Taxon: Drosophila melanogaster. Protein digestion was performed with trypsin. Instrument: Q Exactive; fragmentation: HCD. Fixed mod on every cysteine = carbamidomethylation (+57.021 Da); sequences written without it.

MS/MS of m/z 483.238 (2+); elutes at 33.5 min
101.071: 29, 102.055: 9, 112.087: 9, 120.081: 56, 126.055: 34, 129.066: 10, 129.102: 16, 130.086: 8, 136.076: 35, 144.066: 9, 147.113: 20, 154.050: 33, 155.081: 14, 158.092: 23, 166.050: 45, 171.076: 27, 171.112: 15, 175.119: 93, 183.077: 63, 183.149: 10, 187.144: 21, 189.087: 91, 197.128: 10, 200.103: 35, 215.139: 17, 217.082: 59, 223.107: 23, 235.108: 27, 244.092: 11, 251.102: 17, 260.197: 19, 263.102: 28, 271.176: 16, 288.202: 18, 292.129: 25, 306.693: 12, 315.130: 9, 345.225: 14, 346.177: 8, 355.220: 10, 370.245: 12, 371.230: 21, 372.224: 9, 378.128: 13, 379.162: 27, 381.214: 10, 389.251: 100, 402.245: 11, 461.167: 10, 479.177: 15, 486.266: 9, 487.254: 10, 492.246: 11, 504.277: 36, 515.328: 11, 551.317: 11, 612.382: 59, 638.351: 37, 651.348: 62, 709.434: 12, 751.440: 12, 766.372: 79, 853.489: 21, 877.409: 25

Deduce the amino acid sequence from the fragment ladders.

Given a precursor m/z of 483.238 and a charge of 2+, the neutral mass equals 964.461 Da.

y ions: C-terminus first, starting mass water plus a proton (19.018):
y1 175.119: +156.101 = R
y2 288.202: +113.083 = L/I
y3 389.251: +101.049 = T
y4 504.277: +115.026 = D
y5 651.348: +147.071 = F
y6 766.372: +115.024 = D
The whole peptide (MH+) lies 199.10 above the last y ion, matching a gap that fits A + Q (order open)

b-ion ladder, read starting at the N-terminus, from a single proton (1.007):
b2 200.103: +199.096 = a gap that fits A + Q (order open)
b3 315.130: +115.027 = D

What the steps support is (199.096 Da)DFDTLR; they leave the rest open. Read L as L or I.

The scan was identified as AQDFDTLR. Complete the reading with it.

199.096 Da is AQ, whose residues add up to 199.096.
The whole peptide comes to 964.461 Da, against 964.461 measured.

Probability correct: 0.99
Peak identities: immonium Q (101.07); immonium R-NH3 (112.09); immonium F (120.08); y1-NH3 (158.09); y1 (175.12); b2-NH3 (183.08); b2 (200.10); y2-NH3 (271.18); y2 (288.20); b3 (315.13); y3-NH3 (372.22); int(DFD) (378.13); y3 (389.25); int(DFDT) (479.18); y4-H2O (486.27); y4-NH3 (487.25); y4 (504.28); y5 (651.35); y6 (766.37); y7-NH3 (877.41)